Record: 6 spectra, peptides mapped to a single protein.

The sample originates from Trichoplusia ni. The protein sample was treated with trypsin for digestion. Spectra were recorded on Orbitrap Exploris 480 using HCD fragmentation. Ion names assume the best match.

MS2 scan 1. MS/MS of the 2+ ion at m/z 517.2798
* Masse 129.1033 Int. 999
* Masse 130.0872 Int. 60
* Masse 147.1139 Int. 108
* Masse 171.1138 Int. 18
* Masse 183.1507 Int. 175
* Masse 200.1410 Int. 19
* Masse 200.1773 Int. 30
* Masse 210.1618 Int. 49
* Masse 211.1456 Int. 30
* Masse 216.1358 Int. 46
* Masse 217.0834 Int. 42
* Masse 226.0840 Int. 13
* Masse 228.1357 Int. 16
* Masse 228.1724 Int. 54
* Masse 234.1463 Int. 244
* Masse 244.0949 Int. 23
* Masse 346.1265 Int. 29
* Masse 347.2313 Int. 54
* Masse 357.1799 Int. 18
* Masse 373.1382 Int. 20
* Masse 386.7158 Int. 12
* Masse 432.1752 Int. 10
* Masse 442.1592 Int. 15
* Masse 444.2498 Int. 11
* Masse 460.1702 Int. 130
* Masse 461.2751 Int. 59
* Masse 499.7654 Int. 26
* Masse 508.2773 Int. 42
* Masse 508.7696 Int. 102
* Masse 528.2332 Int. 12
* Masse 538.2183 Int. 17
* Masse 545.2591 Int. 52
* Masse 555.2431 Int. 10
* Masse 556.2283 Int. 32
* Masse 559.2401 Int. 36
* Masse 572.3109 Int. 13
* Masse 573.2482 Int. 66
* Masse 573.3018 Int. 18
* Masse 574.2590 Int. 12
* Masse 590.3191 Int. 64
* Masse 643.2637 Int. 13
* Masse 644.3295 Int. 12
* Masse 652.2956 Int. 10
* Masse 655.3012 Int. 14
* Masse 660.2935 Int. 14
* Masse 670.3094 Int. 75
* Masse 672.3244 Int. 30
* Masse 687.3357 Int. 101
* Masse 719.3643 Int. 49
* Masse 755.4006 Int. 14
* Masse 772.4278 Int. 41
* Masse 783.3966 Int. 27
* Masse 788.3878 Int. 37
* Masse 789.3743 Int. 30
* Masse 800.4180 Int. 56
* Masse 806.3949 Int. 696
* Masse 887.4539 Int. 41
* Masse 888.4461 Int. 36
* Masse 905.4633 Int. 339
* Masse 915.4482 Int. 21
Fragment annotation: 129.1033 (y1-H2O) | 130.0872 (y1-NH3) | 147.1139 (y1) | 200.1410 (internal NI-CO) | 200.1773 (a2) | 210.1618 (b2-H2O) | 211.1456 (b2-NH3) | 216.1358 (y2-H2O) | 217.0834 (internal SE) | 226.0840 (internal EN-H2O) | 228.1357 (internal NI) | 228.1724 (b2) | 234.1463 (y2) | 244.0949 (internal EN) | 346.1265 (internal SEE) | 347.2313 (y3) | 357.1799 (internal ENI) | 373.1382 (internal EEN) | 444.2498 (b4) | 460.1702 (internal SEEN) | 461.2751 (y4) | 508.2773 (prec-H2O 2+) | 508.7696 (prec-NH3 2+) | 572.3109 (y5-H2O) | 590.3191 (y5) | 670.3094 (b6-NH3) | 687.3357 (b6) | 719.3643 (y6) | 772.4278 (a7) | 783.3966 (b7-NH3) | 788.3878 (y7-H2O) | 789.3743 (y7-NH3) | 800.4180 (b7) | 806.3949 (y7) | 887.4539 (b8) | 905.4633 (y8)
Match: KVSEENISK (99%)

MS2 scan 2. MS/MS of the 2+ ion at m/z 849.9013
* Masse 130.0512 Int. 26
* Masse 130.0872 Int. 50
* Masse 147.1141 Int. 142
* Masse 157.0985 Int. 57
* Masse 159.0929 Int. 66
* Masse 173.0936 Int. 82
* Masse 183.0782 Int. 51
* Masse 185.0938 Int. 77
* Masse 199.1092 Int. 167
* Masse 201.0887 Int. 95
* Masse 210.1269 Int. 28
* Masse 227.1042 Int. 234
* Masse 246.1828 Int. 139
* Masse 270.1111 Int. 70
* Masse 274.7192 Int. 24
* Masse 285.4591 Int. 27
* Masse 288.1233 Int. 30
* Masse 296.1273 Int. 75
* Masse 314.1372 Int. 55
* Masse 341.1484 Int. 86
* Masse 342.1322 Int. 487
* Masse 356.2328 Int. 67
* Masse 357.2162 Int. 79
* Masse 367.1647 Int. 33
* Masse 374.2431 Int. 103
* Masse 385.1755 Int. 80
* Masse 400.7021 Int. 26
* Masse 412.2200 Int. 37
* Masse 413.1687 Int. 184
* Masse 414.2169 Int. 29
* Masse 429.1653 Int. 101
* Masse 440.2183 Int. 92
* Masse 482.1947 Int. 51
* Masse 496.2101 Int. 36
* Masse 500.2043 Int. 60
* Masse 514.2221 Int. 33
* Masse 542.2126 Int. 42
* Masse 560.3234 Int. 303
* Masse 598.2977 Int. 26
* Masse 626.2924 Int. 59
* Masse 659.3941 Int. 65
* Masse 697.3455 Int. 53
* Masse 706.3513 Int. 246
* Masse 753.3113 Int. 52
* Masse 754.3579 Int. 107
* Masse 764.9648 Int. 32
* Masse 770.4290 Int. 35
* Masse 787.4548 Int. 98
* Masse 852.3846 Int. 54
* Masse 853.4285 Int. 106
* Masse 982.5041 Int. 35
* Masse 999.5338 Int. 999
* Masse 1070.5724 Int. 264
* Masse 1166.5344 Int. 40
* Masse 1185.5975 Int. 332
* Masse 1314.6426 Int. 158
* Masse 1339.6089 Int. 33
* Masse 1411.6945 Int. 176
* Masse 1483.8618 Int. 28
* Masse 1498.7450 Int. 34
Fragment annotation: 130.0872 (y1-NH3) | 147.1141 (y1) | 157.0985 (internal SP-CO) | 159.0929 (W immonium) | 173.0936 (a2) | 183.0782 (b2-H2O) | 185.0938 (internal SP) | 199.1092 (internal PE-CO) | 201.0887 (b2) | 227.1042 (internal PE) | 246.1828 (y2) | 270.1111 (b3-H2O) | 288.1233 (b3) | 296.1273 (internal SPE-H2O) | 314.1372 (internal SPE) | 341.1484 (internal PDQ) | 342.1322 (internal PED) | 356.2328 (y3-H2O) | 357.2162 (y3-NH3) | 367.1647 (b4-H2O) | 374.2431 (y3) | 385.1755 (b4) | 413.1687 (internal PEDA) | 414.2169 (internal QVW) | 429.1653 (internal SPED) | 440.2183 (internal PDQV) | 496.2101 (b5-H2O) | 514.2221 (b5) | 560.3234 (y4) | 659.3941 (y5) | 697.3455 (y12-H2O 2+) | 706.3513 (y12 2+) | 754.3579 (internal PDQVWQ) | 770.4290 (y6-NH3) | 787.4548 (y6) | 982.5041 (y8-NH3) | 999.5338 (y8) | 1070.5724 (y9) | 1185.5975 (y10) | 1314.6426 (y11) | 1411.6945 (y12)
Match: EASPEDAPDQVWQVK (99%)

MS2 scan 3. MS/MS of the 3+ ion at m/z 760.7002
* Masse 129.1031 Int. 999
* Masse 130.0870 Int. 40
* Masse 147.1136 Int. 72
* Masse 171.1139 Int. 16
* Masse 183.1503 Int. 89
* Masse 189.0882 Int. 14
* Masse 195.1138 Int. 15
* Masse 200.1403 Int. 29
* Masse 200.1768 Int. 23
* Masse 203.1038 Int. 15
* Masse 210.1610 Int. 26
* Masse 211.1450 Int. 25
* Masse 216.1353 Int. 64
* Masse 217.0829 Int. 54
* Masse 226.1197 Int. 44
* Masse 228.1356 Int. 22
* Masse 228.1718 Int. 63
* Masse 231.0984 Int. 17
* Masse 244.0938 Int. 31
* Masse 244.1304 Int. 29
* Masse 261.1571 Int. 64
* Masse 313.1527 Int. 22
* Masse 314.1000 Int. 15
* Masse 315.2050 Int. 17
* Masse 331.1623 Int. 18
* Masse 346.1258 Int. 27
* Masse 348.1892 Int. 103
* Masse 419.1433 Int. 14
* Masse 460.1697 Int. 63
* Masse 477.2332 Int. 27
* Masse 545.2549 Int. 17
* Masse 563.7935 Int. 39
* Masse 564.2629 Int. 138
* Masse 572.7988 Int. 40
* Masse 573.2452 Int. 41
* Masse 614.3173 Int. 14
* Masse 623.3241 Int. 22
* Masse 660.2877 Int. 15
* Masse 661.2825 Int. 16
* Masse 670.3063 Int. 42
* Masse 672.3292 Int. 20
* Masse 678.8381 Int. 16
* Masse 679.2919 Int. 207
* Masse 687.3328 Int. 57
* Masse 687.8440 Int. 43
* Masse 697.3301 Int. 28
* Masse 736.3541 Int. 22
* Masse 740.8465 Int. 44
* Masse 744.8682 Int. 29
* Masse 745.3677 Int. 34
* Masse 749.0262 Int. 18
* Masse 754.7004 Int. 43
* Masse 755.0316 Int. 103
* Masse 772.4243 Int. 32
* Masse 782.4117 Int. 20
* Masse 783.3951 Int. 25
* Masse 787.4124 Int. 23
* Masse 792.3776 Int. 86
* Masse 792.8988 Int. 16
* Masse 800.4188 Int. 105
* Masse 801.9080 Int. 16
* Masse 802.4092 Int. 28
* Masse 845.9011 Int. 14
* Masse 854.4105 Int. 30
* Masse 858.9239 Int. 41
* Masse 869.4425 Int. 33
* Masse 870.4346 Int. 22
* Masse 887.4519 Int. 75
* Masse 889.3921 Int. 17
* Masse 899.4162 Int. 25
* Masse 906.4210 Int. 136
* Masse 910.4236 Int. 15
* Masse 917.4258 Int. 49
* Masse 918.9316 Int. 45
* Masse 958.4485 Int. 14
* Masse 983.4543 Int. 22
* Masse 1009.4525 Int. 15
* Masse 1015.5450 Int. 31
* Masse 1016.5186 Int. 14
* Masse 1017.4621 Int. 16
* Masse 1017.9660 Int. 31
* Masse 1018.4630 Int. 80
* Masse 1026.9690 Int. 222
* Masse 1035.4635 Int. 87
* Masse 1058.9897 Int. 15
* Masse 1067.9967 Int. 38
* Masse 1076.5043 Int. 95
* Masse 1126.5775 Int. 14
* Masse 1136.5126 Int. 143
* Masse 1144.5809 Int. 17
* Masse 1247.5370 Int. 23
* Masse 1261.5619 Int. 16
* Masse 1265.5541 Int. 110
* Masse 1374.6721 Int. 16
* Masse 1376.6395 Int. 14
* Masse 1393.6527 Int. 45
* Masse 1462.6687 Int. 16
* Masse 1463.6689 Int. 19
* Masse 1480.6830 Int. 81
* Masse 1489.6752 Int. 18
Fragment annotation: 129.1031 (y1-H2O) | 130.0870 (y1-NH3) | 147.1136 (y1) | 189.0882 (internal SE-CO) | 200.1403 (internal NI-CO) | 200.1768 (a2) | 203.1038 (internal ET-CO) | 210.1610 (b2-H2O) | 211.1450 (b2-NH3) | 216.1353 (internal SK) | 217.0829 (internal SE) | 228.1356 (internal NI) | 228.1718 (b2) | 231.0984 (internal ET) | 244.0938 (internal EN) | 244.1304 (y2-NH3) | 261.1571 (y2) | 315.2050 (b3) | 331.1623 (y3-NH3) | 346.1258 (internal SEE) | 348.1892 (y3) | 419.1433 (internal DSES) | 460.1697 (internal SEEN) | 477.2332 (y4) | 563.7935 (b10-H2O 2+) | 564.2629 (y5) | 572.7988 (b10 2+) | 614.3173 (b11-H2O 2+) | 623.3241 (b11 2+) | 661.2825 (y6-H2O) | 670.3063 (b6-NH3) | 678.8381 (b12-H2O 2+) | 679.2919 (y6) | 687.3328 (b6) | 687.8440 (b12 2+) | 697.3301 (y12 2+) | 736.3541 (b13-NH3 2+) | 740.8465 (y13 2+) | 744.8682 (b13 2+) | 745.3677 (b13 2+ 13C) | 754.7004 (prec-H2O 3+) | 755.0316 (prec-NH3 3+) | 772.4243 (a7) | 782.4117 (b7-H2O) | 783.3951 (b7-NH3) | 792.3776 (y7) | 792.8988 (b14-NH3 2+) | 800.4188 (b7) | 845.9011 (y15-NH3 2+) | 854.4105 (y15 2+) | 858.9239 (b15 2+) | 869.4425 (b8-H2O) | 887.4519 (b8) | 889.3921 (y8-NH3) | 906.4210 (y8) | 910.4236 (y16-NH3 2+) | 918.9316 (y16 2+) | 958.4485 (b17-NH3 2+) | 983.4543 (y17 2+) | 1015.5450 (b9) | 1017.4621 (y9-H2O) | 1017.9660 (y18-H2O 2+) | 1018.4630 (y18-NH3 2+) | 1026.9690 (y18 2+) | 1035.4635 (y9) | 1058.9897 (b19-NH3 2+) | 1067.9967 (y19-NH3 2+) | 1076.5043 (y19 2+) | 1126.5775 (b10-H2O) | 1136.5126 (y10) | 1144.5809 (b10) | 1247.5370 (y11-H2O) | 1265.5541 (y11) | 1374.6721 (b12) | 1393.6527 (y12) | 1462.6687 (y13-H2O) | 1463.6689 (y13-NH3) | 1480.6830 (y13)
Match: KVSEENISKETENIDSESNK (99%)

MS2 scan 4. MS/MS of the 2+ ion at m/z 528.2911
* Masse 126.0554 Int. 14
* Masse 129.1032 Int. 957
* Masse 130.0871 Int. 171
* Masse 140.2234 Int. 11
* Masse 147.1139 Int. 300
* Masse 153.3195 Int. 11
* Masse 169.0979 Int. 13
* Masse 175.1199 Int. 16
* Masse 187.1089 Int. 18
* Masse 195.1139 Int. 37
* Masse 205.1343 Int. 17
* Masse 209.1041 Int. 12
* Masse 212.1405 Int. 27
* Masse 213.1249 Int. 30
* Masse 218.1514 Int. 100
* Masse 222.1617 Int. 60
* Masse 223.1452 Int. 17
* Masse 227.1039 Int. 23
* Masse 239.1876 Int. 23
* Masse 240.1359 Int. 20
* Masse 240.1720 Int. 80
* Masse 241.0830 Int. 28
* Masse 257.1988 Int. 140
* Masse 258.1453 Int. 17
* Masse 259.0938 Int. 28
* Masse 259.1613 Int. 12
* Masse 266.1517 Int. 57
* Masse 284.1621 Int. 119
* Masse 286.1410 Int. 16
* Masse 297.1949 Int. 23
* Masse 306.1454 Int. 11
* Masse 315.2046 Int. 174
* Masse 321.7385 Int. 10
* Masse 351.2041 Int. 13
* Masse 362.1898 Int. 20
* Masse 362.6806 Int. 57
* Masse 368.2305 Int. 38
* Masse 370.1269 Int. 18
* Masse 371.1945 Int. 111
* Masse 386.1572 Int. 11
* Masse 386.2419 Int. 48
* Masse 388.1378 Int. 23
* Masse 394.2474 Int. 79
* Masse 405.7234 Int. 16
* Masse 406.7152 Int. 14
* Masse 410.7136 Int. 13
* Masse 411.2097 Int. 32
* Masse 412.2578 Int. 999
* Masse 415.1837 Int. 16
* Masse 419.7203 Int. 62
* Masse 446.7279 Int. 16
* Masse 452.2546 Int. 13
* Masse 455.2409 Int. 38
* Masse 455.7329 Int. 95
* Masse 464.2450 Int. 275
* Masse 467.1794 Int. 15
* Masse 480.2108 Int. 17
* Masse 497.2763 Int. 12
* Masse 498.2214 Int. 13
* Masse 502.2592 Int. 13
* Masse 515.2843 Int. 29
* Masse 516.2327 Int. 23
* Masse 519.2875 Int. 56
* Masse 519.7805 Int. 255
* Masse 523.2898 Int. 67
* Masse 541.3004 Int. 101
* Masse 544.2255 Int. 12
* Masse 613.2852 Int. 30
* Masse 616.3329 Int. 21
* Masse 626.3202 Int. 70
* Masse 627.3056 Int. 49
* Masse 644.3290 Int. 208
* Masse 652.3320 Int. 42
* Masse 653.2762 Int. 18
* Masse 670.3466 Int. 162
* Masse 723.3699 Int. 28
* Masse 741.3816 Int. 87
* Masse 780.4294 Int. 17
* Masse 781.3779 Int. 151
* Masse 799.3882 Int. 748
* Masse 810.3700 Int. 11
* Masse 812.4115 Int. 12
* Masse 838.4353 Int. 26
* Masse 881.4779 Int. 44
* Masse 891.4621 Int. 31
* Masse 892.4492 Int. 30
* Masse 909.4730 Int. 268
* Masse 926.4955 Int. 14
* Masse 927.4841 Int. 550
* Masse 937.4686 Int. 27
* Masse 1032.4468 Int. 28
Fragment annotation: 129.1032 (y1-H2O) | 130.0871 (y1-NH3) | 147.1139 (y1) | 169.0979 (internal PA) | 195.1139 (internal PP) | 218.1514 (y2) | 227.1039 (internal EP) | 239.1876 (b2-H2O) | 240.1720 (b2-NH3) | 241.0830 (internal EE-H2O) | 257.1988 (b2) | 258.1453 (b4 2+) | 259.0938 (internal EE) | 266.1517 (internal PPA) | 297.1949 (y3-H2O) | 315.2046 (y3) | 362.1898 (b6-H2O 2+) | 362.6806 (b6-NH3 2+) | 368.2305 (b3-H2O) | 370.1269 (internal EEE-H2O) | 371.1945 (b6 2+) | 386.2419 (b3) | 388.1378 (internal EEE) | 394.2474 (y4-H2O) | 410.7136 (b7-H2O 2+) | 411.2097 (b7-NH3 2+) | 412.2578 (y4) | 419.7203 (b7 2+) | 446.7279 (b8-NH3 2+) | 455.2409 (b8 2+) | 455.7329 (y8-NH3 2+) | 464.2450 (y8 2+) | 497.2763 (b4-H2O) | 515.2843 (b4) | 516.2327 (internal KEEE) | 519.2875 (prec-H2O 2+) | 519.7805 (prec-NH3 2+) | 523.2898 (y5-H2O) | 541.3004 (y5) | 616.3329 (a5) | 626.3202 (b5-H2O) | 627.3056 (b5-NH3) | 644.3290 (b5) | 652.3320 (y6-H2O) | 670.3466 (y6) | 723.3699 (b6-H2O) | 741.3816 (b6) | 781.3779 (y7-H2O) | 799.3882 (y7) | 838.4353 (b7) | 881.4779 (a8) | 891.4621 (b8-H2O) | 892.4492 (b8-NH3) | 909.4730 (b8) | 927.4841 (y8)
Match: KKEEEPPAK (99%)

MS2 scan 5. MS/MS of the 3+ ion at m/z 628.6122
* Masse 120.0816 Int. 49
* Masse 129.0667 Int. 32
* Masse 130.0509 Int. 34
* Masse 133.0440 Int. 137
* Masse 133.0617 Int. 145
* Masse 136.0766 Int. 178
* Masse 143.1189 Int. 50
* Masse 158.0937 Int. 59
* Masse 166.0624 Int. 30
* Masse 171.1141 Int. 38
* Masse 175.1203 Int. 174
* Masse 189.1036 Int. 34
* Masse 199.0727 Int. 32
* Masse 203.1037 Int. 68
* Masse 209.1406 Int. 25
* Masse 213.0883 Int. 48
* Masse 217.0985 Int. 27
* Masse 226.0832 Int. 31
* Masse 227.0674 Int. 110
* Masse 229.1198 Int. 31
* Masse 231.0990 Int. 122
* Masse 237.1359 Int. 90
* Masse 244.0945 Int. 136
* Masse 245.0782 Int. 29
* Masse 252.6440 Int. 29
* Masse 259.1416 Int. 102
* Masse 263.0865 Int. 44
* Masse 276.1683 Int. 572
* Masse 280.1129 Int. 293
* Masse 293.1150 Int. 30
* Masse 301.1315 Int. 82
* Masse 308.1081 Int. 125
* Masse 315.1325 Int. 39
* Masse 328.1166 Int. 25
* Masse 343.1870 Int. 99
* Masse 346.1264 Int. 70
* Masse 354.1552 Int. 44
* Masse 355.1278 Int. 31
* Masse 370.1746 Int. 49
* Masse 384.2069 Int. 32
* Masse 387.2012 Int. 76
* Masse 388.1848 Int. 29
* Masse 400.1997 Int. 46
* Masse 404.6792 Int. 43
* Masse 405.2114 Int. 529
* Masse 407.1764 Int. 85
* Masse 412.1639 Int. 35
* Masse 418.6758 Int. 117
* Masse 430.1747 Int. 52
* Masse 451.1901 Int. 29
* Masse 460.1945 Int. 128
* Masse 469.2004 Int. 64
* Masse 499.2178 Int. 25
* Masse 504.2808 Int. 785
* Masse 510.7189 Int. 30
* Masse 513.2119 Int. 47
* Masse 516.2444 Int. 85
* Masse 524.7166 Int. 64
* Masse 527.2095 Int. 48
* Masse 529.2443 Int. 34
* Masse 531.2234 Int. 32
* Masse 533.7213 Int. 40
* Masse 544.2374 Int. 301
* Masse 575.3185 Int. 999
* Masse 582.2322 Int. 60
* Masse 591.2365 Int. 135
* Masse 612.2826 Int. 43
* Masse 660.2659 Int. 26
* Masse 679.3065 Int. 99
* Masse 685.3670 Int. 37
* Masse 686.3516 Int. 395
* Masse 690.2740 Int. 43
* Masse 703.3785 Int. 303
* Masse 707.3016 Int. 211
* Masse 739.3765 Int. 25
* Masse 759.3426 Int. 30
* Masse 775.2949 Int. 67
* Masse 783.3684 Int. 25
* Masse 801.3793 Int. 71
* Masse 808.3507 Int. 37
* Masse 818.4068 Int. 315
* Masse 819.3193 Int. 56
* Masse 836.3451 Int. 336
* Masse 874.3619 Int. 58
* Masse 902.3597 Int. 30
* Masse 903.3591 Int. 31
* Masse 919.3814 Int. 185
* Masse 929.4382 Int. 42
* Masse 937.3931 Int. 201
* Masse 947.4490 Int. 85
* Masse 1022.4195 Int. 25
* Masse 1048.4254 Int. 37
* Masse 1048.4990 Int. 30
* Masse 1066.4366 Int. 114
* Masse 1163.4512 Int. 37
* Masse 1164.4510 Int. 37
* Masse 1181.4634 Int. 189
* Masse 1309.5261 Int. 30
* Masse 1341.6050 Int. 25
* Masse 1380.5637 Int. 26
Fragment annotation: 120.0816 (F immonium) | 133.0440 (a1) | 136.0766 (Y immonium) | 143.1189 (internal AV-CO) | 158.0937 (y1-NH3) | 171.1141 (internal AV) | 175.1203 (y1) | 203.1037 (internal ET-CO) | 209.1406 (internal VH-CO) | 213.0883 (internal ET-H2O) | 227.0674 (internal ED-H2O) | 229.1198 (internal VE) | 231.0990 (internal ET) | 237.1359 (internal VH) | 244.0945 (internal DQ) | 245.0782 (internal ED) | 252.6440 (y4 2+) | 259.1416 (y2-NH3) | 276.1683 (y2) | 280.1129 (a2) | 293.1150 (internal YE) | 301.1315 (internal HY) | 308.1081 (b2) | 315.1325 (internal DQA) | 328.1166 (internal TED-H2O) | 343.1870 (y6-H2O 2+) | 346.1264 (internal TED) | 354.1552 (b5 2+) | 384.2069 (internal FVH) | 387.2012 (y3-H2O) | 388.1848 (y3-NH3) | 400.1997 (internal VHY) | 405.2114 (y3) | 407.1764 (b3) | 412.1639 (internal HYE-H2O) | 418.6758 (b6 2+) | 430.1747 (internal HYE) | 460.1945 (b7-H2O 2+) | 469.2004 (b7 2+) | 504.2808 (y4) | 516.2444 (y9-NH3 2+) | 524.7166 (b8-H2O 2+) | 529.2443 (internal VHYE) | 531.2234 (internal HYET) | 533.7213 (b8 2+) | 544.2374 (b4) | 575.3185 (y5) | 582.2322 (b9-H2O 2+) | 591.2365 (b9 2+) | 679.3065 (a5) | 685.3670 (y6-H2O) | 686.3516 (y6-NH3) | 703.3785 (y6) | 707.3016 (b5) | 801.3793 (y7-NH3) | 808.3507 (a6) | 818.4068 (y7) | 836.3451 (b6) | 919.3814 (b7-H2O) | 929.4382 (y8-H2O) | 937.3931 (b7) | 947.4490 (y8) | 1048.4254 (b8-H2O) | 1048.4990 (y9) | 1066.4366 (b8) | 1163.4512 (b9-H2O) | 1164.4510 (b9-H2O 13C) | 1181.4634 (b9) | 1309.5261 (b10) | 1380.5637 (b11)
Match: C[+57.0215]FVHYETEDQAVETR (99%)

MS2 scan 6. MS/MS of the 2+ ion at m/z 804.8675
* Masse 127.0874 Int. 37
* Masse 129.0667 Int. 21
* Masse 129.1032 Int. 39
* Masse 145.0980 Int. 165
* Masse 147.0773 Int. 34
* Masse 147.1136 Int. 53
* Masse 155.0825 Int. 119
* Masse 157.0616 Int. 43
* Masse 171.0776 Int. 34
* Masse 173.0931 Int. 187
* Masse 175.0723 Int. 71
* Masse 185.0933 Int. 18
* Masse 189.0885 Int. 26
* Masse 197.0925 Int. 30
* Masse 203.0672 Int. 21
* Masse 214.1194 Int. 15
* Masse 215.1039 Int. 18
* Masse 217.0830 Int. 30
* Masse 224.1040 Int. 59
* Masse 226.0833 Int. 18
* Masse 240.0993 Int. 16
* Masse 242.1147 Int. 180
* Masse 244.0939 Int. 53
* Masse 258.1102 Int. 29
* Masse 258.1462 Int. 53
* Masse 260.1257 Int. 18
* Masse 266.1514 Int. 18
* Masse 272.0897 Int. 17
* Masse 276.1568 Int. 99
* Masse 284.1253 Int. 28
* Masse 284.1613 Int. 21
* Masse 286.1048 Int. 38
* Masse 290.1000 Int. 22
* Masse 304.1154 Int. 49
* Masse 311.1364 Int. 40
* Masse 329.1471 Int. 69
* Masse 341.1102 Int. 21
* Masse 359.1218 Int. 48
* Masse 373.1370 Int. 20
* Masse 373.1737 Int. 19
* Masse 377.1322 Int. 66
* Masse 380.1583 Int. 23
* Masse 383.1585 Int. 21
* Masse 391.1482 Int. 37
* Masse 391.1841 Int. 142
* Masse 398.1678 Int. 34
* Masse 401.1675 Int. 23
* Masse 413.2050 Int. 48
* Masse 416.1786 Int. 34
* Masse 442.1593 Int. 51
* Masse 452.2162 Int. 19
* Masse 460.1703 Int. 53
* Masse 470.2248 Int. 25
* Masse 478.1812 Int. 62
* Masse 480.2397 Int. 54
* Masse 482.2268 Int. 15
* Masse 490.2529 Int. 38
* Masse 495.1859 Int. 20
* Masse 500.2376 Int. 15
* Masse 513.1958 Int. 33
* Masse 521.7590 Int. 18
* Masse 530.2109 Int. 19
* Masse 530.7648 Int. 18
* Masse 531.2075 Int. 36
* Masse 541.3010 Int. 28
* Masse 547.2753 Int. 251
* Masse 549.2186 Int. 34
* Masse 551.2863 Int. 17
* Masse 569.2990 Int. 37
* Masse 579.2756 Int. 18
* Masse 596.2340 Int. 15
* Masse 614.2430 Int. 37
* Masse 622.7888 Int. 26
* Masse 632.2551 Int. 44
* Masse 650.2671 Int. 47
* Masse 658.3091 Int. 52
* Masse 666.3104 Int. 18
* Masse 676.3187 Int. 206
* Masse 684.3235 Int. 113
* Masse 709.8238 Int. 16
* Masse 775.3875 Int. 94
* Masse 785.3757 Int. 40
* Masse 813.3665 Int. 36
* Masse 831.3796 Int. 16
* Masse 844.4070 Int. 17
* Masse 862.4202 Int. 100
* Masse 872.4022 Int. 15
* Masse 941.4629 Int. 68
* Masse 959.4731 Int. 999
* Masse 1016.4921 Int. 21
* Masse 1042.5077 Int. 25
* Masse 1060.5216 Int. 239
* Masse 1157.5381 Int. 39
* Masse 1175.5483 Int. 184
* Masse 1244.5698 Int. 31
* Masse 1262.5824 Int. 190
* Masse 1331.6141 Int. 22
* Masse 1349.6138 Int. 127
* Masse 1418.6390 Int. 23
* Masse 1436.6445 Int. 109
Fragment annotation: 129.1032 (y1-H2O) | 145.0980 (a2) | 147.0773 (internal SS-CO) | 147.1136 (y1) | 155.0825 (b2-H2O) | 157.0616 (internal SS-H2O) | 171.0776 (internal TS-H2O) | 173.0931 (b2) | 175.0723 (internal SS) | 185.0933 (internal PS) | 189.0885 (internal TS) | 203.0672 (internal SD) | 215.1039 (internal VD) | 217.0830 (internal DT) | 242.1147 (b3-H2O) | 258.1462 (y2-H2O) | 260.1257 (b3) | 266.1514 (internal PSV-H2O) | 272.0897 (internal SSD-H2O) | 276.1568 (y2) | 284.1613 (internal PSV) | 286.1048 (internal SDT-H2O) | 290.1000 (internal SSD) | 304.1154 (internal SDT) | 329.1471 (b4-H2O) | 373.1737 (y3-H2O) | 377.1322 (internal SSSD) | 391.1482 (internal SSDT) | 391.1841 (y3) | 401.1675 (internal SDTP) | 413.2050 (internal PSVE) | 416.1786 (b5-H2O) | 470.2248 (internal PSVEG) | 480.2397 (y9 2+) | 490.2529 (y4) | 521.7590 (y10-H2O 2+) | 530.7648 (y10 2+) | 531.2075 (b6-H2O) | 547.2753 (y5) | 549.2186 (b6) | 569.2990 (internal PSVEGV) | 579.2756 (y11-H2O 2+) | 622.7888 (y12-H2O 2+) | 632.2551 (b7-H2O) | 650.2671 (b7) | 658.3091 (y6-H2O) | 666.3104 (y13-H2O 2+) | 676.3187 (y6) | 709.8238 (y14-H2O 2+) | 775.3875 (y7) | 844.4070 (y8-H2O) | 862.4202 (y8) | 941.4629 (y9-H2O) | 959.4731 (y9) | 1042.5077 (y10-H2O) | 1060.5216 (y10) | 1157.5381 (y11-H2O) | 1175.5483 (y11) | 1244.5698 (y12-H2O) | 1262.5824 (y12) | 1331.6141 (y13-H2O) | 1349.6138 (y13) | 1418.6390 (y14-H2O) | 1436.6445 (y14)
Match: ATSSSDTPSVEGVDEK (99%)

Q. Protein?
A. Venom dipeptidyl peptidase 4 (LOC113501552, A0A7E5WD01).